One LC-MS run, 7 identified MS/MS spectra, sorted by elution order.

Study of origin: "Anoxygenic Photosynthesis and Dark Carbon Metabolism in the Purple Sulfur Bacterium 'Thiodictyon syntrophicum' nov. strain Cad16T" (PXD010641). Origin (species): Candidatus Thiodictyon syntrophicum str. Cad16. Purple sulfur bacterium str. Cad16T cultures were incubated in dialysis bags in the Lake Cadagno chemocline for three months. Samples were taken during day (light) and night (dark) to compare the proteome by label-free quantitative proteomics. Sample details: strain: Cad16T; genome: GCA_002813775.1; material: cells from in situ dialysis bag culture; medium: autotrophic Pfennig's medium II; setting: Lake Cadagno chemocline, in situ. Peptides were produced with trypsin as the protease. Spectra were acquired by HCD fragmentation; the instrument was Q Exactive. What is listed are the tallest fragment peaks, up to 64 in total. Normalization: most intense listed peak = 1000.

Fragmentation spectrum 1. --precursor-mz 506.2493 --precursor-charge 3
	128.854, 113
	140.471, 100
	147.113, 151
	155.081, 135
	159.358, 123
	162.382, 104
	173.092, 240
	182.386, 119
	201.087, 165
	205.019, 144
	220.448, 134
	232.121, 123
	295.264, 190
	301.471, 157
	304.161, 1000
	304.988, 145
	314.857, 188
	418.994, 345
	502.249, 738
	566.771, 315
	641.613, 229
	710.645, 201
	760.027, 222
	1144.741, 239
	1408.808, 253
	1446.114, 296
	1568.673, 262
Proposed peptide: EALAESAAQARDER
Confidence in the match: 90%
Explained intensity: 38% | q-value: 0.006 | Order not shown by the fragments: E1-A2, L3-A4, S6-D12, E13-R14
Ions assigned:
	128.854, 113 "none"
	140.471, 100 "none"
	147.113, 151 "none"
	155.081, 135 "none"
	159.358, 123 "none"
	162.382, 104 "none"
	173.092, 240 "a_2"
	182.386, 119 "none"
	201.087, 165 "b_2"
	205.019, 144 "none"
	220.448, 134 "none"
	232.121, 123 "none"
	295.264, 190 "none"
	301.471, 157 "none"
	304.161, 1000 "y_2"
	304.988, 145 "none"
	314.857, 188 "none"
	418.994, 345 "none"
	502.249, 738 "y_9++"
	566.771, 315 "y_10++"
	641.613, 229 "none"
	710.645, 201 "none"
	760.027, 222 "none"
	1144.741, 239 "none"
	1408.808, 253 "none"
	1446.114, 296 "none"
	1568.673, 262 "none"

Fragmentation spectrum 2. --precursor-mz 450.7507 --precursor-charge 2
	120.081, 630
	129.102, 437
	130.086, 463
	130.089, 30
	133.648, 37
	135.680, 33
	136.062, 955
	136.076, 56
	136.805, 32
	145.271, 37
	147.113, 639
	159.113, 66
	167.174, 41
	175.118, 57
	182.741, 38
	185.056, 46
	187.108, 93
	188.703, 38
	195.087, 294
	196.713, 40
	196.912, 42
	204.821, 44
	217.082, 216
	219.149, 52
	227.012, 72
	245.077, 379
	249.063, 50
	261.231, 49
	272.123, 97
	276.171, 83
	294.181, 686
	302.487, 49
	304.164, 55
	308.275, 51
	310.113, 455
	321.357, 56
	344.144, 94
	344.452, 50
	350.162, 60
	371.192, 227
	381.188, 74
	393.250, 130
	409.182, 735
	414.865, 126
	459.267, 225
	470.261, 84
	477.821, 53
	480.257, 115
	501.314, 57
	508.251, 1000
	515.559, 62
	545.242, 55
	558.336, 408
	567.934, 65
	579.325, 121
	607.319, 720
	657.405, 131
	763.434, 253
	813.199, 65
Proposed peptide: HGDVVVFK
Confidence in the match: 99%
Explained intensity: 63% | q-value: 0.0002 | Order not shown by the fragments: none
Ions assigned:
	120.081, 630 "F immonium"
	129.102, 437 "y_1-H2O"
	130.086, 463 "y_1-NH3"
	130.089, 30 "none"
	133.648, 37 "none"
	135.680, 33 "none"
	136.062, 955 "none"
	136.076, 56 "none"
	136.805, 32 "none"
	145.271, 37 "none"
	147.113, 639 "y_1"
	159.113, 66 "none"
	167.174, 41 "none"
	175.118, 57 "none"
	182.741, 38 "none"
	185.056, 46 "none"
	187.108, 93 "none"
	188.703, 38 "none"
	195.087, 294 "b_2"
	196.713, 40 "none"
	196.912, 42 "none"
	204.821, 44 "none"
	217.082, 216 "none"
	219.149, 52 "none"
	227.012, 72 "none"
	245.077, 379 "none"
	249.063, 50 "none"
	261.231, 49 "none"
	272.123, 97 "internal-GDV"
	276.171, 83 "y_2-H2O"
	294.181, 686 "y_2"
	302.487, 49 "none"
	304.164, 55 "b_6++"
	308.275, 51 "none"
	310.113, 455 "b_3"
	321.357, 56 "none"
	344.144, 94 "none"
	344.452, 50 "none"
	350.162, 60 "none"
	371.192, 227 "internal-GDVV"
	381.188, 74 "a_4"
	393.250, 130 "y_3"
	409.182, 735 "b_4"
	414.865, 126 "none"
	459.267, 225 "none"
	470.261, 84 "none"
	477.821, 53 "none"
	480.257, 115 "a_5"
	501.314, 57 "none"
	508.251, 1000 "b_5"
	515.559, 62 "none"
	545.242, 55 "none"
	558.336, 408 "none"
	567.934, 65 "none"
	579.325, 121 "a_6"
	607.319, 720 "b_6"
	657.405, 131 "none"
	763.434, 253 "y_7"
	813.199, 65 "none"

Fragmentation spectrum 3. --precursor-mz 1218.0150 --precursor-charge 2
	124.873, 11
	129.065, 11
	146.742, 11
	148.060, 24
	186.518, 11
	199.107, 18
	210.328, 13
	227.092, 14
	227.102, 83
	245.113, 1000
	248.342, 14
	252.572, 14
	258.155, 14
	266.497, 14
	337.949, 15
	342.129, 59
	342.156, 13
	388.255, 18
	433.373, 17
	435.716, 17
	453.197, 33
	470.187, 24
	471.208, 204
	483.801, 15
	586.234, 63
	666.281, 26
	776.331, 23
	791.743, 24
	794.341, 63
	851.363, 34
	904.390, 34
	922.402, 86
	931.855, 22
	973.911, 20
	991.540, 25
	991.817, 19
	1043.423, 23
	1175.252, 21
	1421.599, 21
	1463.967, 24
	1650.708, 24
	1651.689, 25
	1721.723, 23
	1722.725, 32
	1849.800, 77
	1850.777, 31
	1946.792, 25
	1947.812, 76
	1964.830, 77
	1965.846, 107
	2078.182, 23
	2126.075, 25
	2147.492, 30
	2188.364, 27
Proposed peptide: EQAEAHGAGAGPETDTQAQDPEPE
Confidence in the match: 90%
Explained intensity: 81% | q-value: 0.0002 | Order not shown by the fragments: E1-H6, G7-A8, G11-D15, T16-Q17, P21-E22
Ions assigned:
	124.873, 11 "none"
	129.065, 11 "internal-GA"
	146.742, 11 "none"
	148.060, 24 "y_1"
	186.518, 11 "none"
	199.107, 18 "none"
	210.328, 13 "none"
	227.092, 14 "none"
	227.102, 83 "y_2-H2O"
	245.113, 1000 "y_2"
	248.342, 14 "none"
	252.572, 14 "none"
	258.155, 14 "none"
	266.497, 14 "none"
	337.949, 15 "none"
	342.129, 59 "internal-DPE"
	342.156, 13 "none"
	388.255, 18 "none"
	433.373, 17 "none"
	435.716, 17 "none"
	453.197, 33 "y_4-H2O"
	470.187, 24 "internal-QDPE"
	471.208, 204 "y_4"
	483.801, 15 "none"
	586.234, 63 "y_5"
	666.281, 26 "b_6"
	776.331, 23 "b_8-H2O"
	791.743, 24 "none"
	794.341, 63 "b_8"
	851.363, 34 "b_9"
	904.390, 34 "b_10-H2O"
	922.402, 86 "b_10"
	931.855, 22 "none"
	973.911, 20 "b_20-H2O++"
	991.540, 25 "none"
	991.817, 19 "none"
	1043.423, 23 "none"
	1175.252, 21 "none"
	1421.599, 21 "b_15"
	1463.967, 24 "none"
	1650.708, 24 "b_17"
	1651.689, 25 "none"
	1721.723, 23 "b_18"
	1722.725, 32 "b_18 isotope"
	1849.800, 77 "b_19"
	1850.777, 31 "none"
	1946.792, 25 "b_20-H2O"
	1947.812, 76 "b_20-NH3"
	1964.830, 77 "b_20"
	1965.846, 107 "b_20 isotope"
	2078.182, 23 "none"
	2126.075, 25 "none"
	2147.492, 30 "none"
	2188.364, 27 "none"

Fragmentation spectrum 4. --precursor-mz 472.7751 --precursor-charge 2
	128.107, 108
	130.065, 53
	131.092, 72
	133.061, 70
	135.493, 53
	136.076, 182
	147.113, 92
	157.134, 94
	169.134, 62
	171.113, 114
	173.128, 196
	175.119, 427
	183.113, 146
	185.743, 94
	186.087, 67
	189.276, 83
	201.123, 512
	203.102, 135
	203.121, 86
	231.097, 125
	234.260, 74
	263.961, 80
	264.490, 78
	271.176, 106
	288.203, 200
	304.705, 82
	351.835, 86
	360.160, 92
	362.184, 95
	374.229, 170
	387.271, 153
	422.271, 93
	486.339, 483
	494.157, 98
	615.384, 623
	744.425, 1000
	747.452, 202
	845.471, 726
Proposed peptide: VTEEVVLR
Confidence in the match: 99%
Explained intensity: 67% | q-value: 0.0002 | Order not shown by the fragments: none
Ions assigned:
	128.107, 108 "none"
	130.065, 53 "none"
	131.092, 72 "none"
	133.061, 70 "none"
	135.493, 53 "none"
	136.076, 182 "none"
	147.113, 92 "none"
	157.134, 94 "none"
	169.134, 62 "none"
	171.113, 114 "none"
	173.128, 196 "a_2"
	175.119, 427 "y_1"
	183.113, 146 "b_2-H2O"
	185.743, 94 "none"
	186.087, 67 "none"
	189.276, 83 "none"
	201.123, 512 "b_2"
	203.102, 135 "internal-TE-CO"
	203.121, 86 "none"
	231.097, 125 "internal-TE"
	234.260, 74 "none"
	263.961, 80 "none"
	264.490, 78 "none"
	271.176, 106 "y_2-NH3"
	288.203, 200 "y_2"
	304.705, 82 "none"
	351.835, 86 "none"
	360.160, 92 "none"
	362.184, 95 "none"
	374.229, 170 "none"
	387.271, 153 "y_3"
	422.271, 93 "none"
	486.339, 483 "y_4"
	494.157, 98 "none"
	615.384, 623 "y_5"
	744.425, 1000 "y_6"
	747.452, 202 "none"
	845.471, 726 "y_7"

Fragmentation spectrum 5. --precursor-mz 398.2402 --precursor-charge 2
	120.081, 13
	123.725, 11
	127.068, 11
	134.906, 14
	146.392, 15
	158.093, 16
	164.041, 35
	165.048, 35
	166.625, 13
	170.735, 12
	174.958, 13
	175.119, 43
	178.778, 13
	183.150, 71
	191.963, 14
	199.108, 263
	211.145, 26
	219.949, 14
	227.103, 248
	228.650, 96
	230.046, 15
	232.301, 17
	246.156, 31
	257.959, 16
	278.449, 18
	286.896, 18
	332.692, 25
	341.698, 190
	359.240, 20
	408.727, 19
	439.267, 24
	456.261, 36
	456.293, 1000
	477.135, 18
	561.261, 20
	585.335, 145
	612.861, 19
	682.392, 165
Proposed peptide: LPEPLAR
Confidence in the match: 99%
Explained intensity: 85% | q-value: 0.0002 | Order not shown by the fragments: none
Ions assigned:
	120.081, 13 "none"
	123.725, 11 "none"
	127.068, 11 "none"
	134.906, 14 "none"
	146.392, 15 "none"
	158.093, 16 "y_1-NH3"
	164.041, 35 "none"
	165.048, 35 "none"
	166.625, 13 "none"
	170.735, 12 "none"
	174.958, 13 "none"
	175.119, 43 "y_1"
	178.778, 13 "none"
	183.150, 71 "a_2"
	191.963, 14 "none"
	199.108, 263 "internal-PE-CO"
	211.145, 26 "b_2"
	219.949, 14 "none"
	227.103, 248 "internal-PE"
	228.650, 96 "y_4++"
	230.046, 15 "none"
	232.301, 17 "none"
	246.156, 31 "y_2"
	257.959, 16 "none"
	278.449, 18 "none"
	286.896, 18 "none"
	332.692, 25 "y_6-H2O++"
	341.698, 190 "y_6++"
	359.240, 20 "y_3"
	408.727, 19 "none"
	439.267, 24 "y_4-NH3"
	456.261, 36 "none"
	456.293, 1000 "y_4"
	477.135, 18 "none"
	561.261, 20 "none"
	585.335, 145 "y_5"
	612.861, 19 "none"
	682.392, 165 "y_6"

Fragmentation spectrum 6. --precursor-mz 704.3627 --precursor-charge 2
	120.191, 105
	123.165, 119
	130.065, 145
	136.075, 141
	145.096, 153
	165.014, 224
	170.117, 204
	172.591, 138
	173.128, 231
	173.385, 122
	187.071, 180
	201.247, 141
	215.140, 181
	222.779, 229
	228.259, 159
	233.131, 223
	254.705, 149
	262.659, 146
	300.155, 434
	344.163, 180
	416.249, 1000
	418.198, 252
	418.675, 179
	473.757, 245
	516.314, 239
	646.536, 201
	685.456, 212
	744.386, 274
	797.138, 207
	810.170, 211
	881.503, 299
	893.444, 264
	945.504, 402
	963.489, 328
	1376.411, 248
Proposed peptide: GELYPIAM[+15.9949]EGALK
Confidence in the match: 90%
Explained intensity: 21% | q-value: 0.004 | Order not shown by the fragments: G1-E2, P5-A7, M8-K13
Ions assigned:
	120.191, 105 "none"
	123.165, 119 "none"
	130.065, 145 "none"
	136.075, 141 "Y immonium"
	145.096, 153 "none"
	165.014, 224 "none"
	170.117, 204 "none"
	172.591, 138 "none"
	173.128, 231 "none"
	173.385, 122 "none"
	187.071, 180 "b_2"
	201.247, 141 "none"
	215.140, 181 "none"
	222.779, 229 "none"
	228.259, 159 "none"
	233.131, 223 "none"
	254.705, 149 "none"
	262.659, 146 "none"
	300.155, 434 "b_3"
	344.163, 180 "none"
	416.249, 1000 "none"
	418.198, 252 "none"
	418.675, 179 "none"
	473.757, 245 "none"
	516.314, 239 "none"
	646.536, 201 "none"
	685.456, 212 "none"
	744.386, 274 "b_7"
	797.138, 207 "none"
	810.170, 211 "none"
	881.503, 299 "y_9-CH4SO"
	893.444, 264 "none"
	945.504, 402 "y_9"
	963.489, 328 "none"
	1376.411, 248 "none"

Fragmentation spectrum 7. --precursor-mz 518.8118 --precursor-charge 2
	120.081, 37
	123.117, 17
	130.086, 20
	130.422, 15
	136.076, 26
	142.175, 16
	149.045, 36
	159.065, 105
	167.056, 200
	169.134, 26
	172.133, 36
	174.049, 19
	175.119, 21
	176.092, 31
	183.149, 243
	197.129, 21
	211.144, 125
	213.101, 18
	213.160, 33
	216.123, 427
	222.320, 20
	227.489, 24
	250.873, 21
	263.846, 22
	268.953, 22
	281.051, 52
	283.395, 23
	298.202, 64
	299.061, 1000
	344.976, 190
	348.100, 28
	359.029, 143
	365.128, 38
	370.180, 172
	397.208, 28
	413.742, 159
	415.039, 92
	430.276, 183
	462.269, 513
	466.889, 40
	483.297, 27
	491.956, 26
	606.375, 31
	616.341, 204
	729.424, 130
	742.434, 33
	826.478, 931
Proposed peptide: LPPLADLAAR
Confidence in the match: 99%
Explained intensity: 45% | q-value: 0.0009 | Order not shown by the fragments: A5-D6, L7-A9
Ions assigned:
	120.081, 37 "none"
	123.117, 17 "none"
	130.086, 20 "none"
	130.422, 15 "none"
	136.076, 26 "none"
	142.175, 16 "none"
	149.045, 36 "none"
	159.065, 105 "none"
	167.056, 200 "none"
	169.134, 26 "none"
	172.133, 36 "none"
	174.049, 19 "none"
	175.119, 21 "y_1"
	176.092, 31 "none"
	183.149, 243 "a_2"
	197.129, 21 "none"
	211.144, 125 "b_2"
	213.101, 18 "none"
	213.160, 33 "none"
	216.123, 427 "none"
	222.320, 20 "none"
	227.489, 24 "none"
	250.873, 21 "none"
	263.846, 22 "none"
	268.953, 22 "none"
	281.051, 52 "none"
	283.395, 23 "none"
	298.202, 64 "none"
	299.061, 1000 "none"
	344.976, 190 "none"
	348.100, 28 "none"
	359.029, 143 "none"
	365.128, 38 "none"
	370.180, 172 "none"
	397.208, 28 "internal-PLAD"
	413.742, 159 "y_8++"
	415.039, 92 "none"
	430.276, 183 "y_4"
	462.269, 513 "y_9++"
	466.889, 40 "none"
	483.297, 27 "none"
	491.956, 26 "none"
	606.375, 31 "none"
	616.341, 204 "y_6"
	729.424, 130 "y_7"
	742.434, 33 "none"
	826.478, 931 "y_8"